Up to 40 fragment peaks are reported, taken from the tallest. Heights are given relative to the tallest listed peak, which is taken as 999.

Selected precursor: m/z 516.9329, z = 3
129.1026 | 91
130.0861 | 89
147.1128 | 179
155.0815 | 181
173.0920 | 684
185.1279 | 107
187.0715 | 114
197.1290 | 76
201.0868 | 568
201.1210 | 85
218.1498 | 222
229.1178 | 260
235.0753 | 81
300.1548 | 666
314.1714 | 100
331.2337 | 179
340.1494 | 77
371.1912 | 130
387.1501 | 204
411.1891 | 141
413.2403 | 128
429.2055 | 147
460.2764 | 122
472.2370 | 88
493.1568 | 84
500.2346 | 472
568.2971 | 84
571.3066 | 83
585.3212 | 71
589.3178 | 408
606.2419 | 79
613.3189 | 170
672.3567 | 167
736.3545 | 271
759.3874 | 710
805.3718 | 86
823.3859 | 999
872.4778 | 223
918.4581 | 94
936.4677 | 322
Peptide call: AEIDALLSM[+15.9949]EELAK
Probability correct: 0.99
Alternatives: none in contention
PTMs: oxidation on M9; Formula: C66H113N15O25S; Backbone bonds with an ion: 11 of 13; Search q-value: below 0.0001; From protein: Small COPII coat GTPase SAR1 (SMACR_06445, A0A8S8ZFW0); Position in protein: 108-121; Organism: Sordaria macrospora
Fragment matches: 147.11: y1, 218.15: y2, 331.23: y3, 460.28: y4, 589.32: y5, 736.35: y6, 823.39: y7, 936.47: y8, 201.09: b2, 314.17: b3, 500.23: b5, 613.32: b6, 129.10: y1-H2O, 130.09: y1-NH3, 201.12: y2-NH3, 571.31: y5-H2O, 672.36: y6-CH4SO, 759.39: y7-CH4SO, 805.37: y7-H2O, 872.48: y8-CH4SO, 918.46: y8-H2O, 411.19: b4-H2O, 173.09: a2, 472.24: a5, 585.32: a6, 185.13: int(AL), 187.07: int(DA), 229.12: int(ID), 235.08: int(SM[+15.9949]), 300.15: int(IDA), 413.24: int(IDAL), 493.16: int(SM[+15.9949]EE)

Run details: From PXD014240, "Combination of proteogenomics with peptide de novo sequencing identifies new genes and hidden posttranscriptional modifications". The sample derives from Sordaria macrospora. Sample conditions: strain: R19027 (wild type); genotype: wild type; genome: PRJNA391581; material: mycelium; time: 7 days; medium: BMM liquid medium; method: trypsin digestion, pH 8. Cleaved with trypsin.